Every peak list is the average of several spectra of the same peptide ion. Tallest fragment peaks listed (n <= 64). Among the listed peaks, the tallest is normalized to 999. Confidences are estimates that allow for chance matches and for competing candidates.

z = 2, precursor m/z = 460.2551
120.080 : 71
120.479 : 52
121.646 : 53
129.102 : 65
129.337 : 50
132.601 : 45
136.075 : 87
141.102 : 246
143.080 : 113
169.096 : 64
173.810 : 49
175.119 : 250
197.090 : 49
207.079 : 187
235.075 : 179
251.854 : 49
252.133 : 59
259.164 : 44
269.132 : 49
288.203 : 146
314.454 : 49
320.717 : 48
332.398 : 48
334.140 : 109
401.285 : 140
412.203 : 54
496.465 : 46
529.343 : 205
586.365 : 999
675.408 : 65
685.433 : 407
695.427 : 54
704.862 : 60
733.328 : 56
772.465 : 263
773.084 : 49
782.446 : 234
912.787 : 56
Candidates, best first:
  M(ox)SVGQILR - confident, 99%
Elemental formula: C38H70N12O12S
Calculated monoisotopic mass: 918.4957 Da
Bond coverage: 7 of 7
Stretches of unproven order: none
Matched peaks: 586.365 y5, 685.433 y6, 772.465 y7, 175.119 y1, 529.343 y4, 207.079 a2, 235.075 b2, 288.203 y2, 401.285 y3, 334.140 b3

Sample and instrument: The sample derives from Escherichia coli. Fragmentation was done with HCD.